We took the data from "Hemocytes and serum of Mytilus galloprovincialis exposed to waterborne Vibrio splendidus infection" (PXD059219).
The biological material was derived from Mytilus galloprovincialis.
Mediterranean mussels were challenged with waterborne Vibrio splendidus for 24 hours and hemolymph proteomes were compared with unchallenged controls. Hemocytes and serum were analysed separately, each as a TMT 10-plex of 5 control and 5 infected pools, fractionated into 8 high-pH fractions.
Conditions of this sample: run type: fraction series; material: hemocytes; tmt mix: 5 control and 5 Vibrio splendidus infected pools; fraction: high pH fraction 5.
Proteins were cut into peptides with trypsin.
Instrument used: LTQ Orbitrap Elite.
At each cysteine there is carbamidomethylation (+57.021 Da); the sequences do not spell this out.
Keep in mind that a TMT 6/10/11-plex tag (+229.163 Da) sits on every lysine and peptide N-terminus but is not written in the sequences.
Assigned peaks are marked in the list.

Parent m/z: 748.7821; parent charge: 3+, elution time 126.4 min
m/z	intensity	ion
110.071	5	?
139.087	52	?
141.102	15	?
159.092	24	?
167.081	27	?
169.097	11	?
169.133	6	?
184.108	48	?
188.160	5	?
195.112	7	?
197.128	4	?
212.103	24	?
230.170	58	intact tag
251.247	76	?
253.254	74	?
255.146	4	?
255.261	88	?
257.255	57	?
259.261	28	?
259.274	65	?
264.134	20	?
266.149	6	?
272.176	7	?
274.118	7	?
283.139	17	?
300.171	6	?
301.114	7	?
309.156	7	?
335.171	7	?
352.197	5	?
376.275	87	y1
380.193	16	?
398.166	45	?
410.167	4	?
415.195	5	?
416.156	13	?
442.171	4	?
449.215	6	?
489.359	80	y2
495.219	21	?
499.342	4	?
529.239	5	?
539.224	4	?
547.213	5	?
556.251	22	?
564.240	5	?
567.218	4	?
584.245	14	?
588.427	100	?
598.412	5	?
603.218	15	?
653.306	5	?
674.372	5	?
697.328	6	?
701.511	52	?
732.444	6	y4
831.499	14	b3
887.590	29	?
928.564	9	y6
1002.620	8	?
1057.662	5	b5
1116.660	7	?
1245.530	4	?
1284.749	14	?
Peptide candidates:
1) EKDIICVPVNELK	probable, 90%
PTMs: only the fixed ones
Calculated monoisotopic mass: 2243.3168 Da
Precursor error: +3.4 ppm
Bond coverage: 6 of 12
From protein: Uncharacterized protein (MGAL_10B066665, A0A8B6FVP6)
Measured neutral mass: 2243.324 Da
Order taken from the database: E1-D3, C6-V7, P8-V9, N10-E11